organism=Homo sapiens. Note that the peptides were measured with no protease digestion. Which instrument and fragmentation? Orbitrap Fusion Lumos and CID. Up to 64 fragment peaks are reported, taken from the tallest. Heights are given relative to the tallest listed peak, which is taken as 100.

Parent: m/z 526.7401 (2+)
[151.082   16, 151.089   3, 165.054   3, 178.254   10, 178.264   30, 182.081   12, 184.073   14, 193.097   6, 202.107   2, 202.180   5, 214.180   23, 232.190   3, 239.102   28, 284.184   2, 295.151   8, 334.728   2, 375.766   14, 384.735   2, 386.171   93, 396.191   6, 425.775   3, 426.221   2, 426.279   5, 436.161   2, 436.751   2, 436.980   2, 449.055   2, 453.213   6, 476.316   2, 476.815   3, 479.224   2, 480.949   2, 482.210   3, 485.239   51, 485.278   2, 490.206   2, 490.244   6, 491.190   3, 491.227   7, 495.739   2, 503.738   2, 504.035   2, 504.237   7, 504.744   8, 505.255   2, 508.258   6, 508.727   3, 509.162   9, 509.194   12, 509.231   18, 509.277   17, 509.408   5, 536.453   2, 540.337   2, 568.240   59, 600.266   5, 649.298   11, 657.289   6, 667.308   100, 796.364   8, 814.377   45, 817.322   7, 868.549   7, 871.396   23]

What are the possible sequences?
FFTGDVFGY
ID confidence: secure

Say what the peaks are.
b6 = 667.308, y3 = 386.171, b5 = 568.240, y4 = 485.239, b7 = 814.377, y2 = 239.102, b8 = 871.396, y1 = 182.081, b6-H2O = 649.298, b7-H2O = 796.364, b3 = 396.191, y6 = 657.289, b4 = 453.213, y5 = 600.266

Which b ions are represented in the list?
b3, b4, b5, b6, b7 and b8.

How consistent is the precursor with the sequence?
By calculation the m/z is 526.7398, which means an error of +0.5 ppm.